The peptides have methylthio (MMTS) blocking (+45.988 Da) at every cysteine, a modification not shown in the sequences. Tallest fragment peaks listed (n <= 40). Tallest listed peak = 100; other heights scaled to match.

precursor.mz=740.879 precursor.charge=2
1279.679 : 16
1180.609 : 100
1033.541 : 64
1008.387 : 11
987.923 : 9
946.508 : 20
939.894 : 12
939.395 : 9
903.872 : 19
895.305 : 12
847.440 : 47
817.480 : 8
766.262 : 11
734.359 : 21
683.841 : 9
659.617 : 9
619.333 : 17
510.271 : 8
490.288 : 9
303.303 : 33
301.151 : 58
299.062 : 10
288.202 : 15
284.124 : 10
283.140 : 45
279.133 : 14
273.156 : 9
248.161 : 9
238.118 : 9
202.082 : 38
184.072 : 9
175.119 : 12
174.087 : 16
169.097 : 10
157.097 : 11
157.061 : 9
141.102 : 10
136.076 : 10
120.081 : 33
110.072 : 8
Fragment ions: 248.161 [y2 +TK], 490.288 [y4 +EI], 619.333 [y5 +E], 734.359 [y6 +D], 847.440 [y7 +L], 946.508 [y8 +V], 1033.541 [y9 +S], 1180.609 [y10 +F], 1279.679 [y11 +V], 202.082 [b2 +NS], 301.151 [b3 +V], 184.072 [b2-H2O], 283.140 [b3-H2O], 284.124 [b3-NH3], 174.087 [a2], 273.156 [a3], 120.081 [immonium F]
Proposed peptide: NSVFSVLDEEITK
Assignment confidence: almost certain
Competing matches: none found
Modified residues: none
Explained intensity: 66%
Bonds covered: 9 of 12
Protein: Microtubule-actin cross-linking factor 1, isoforms 1/2/3/4 (Macf1, Q9QXZ0)
Residues: 1211-1223
Species: Mus musculus
Order not fixed by the main ion series: N1-S2, E10-I11, T12-K13

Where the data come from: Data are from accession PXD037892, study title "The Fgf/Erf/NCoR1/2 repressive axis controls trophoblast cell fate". Taxonomy: Mus musculus. Conditions of this sample: strain: TSGFP trophoblast stem cell line; material: trophoblast stem cells; genotype: Tbl1x-3xFlag overexpression; treatment: PD0325901; dose: 3 µM; extract: anti-FLAG co-immunoprecipitation of nuclear extract, on-bead digest; method: Q Exactive HF. Proteins were proteolysed with trypsin. The fragments were produced by HCD.